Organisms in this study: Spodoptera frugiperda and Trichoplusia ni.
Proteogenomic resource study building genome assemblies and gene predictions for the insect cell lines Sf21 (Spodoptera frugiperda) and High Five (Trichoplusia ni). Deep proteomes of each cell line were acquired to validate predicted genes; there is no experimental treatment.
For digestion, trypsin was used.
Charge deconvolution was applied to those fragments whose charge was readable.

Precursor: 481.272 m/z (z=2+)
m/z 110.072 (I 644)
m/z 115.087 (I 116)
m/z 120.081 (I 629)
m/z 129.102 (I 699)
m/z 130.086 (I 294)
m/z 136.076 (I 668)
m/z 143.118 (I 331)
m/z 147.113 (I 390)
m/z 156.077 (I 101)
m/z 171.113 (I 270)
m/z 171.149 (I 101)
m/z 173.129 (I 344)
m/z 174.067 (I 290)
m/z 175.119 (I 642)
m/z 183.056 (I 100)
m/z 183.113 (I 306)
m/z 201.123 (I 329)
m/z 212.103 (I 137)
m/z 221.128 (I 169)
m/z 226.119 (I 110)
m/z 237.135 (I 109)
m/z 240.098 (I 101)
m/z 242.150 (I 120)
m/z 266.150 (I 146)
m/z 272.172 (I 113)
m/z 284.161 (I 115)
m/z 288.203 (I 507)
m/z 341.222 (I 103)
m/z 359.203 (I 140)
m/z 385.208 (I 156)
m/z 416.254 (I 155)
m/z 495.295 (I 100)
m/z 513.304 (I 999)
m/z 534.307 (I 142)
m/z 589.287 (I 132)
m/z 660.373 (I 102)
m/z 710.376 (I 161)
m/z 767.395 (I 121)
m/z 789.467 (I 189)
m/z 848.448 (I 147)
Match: ISTFPPATK
Posterior probability: 0.99
PTMs: none; Molecular formula: C45H72N10O13; Monoisotopic mass: 960.5280 Da; Bond coverage: 6 of 8; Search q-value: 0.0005; Measured neutral mass: 960.529 Da; Cleavage: one end was not made by the enzyme
Assignments: imm. F (120.081), y1-H2O+ (129.102), y1-NH3+ (130.086), y1+ (147.113), a2+ (173.129), b2-H2O+ (183.113), b2+ (201.123), int PPA (266.150), b3-H2O+ (284.161), y4+ (416.254), y5-H2O+ (495.295), y5+ (513.304), y6+ (660.373), y8+ (848.448)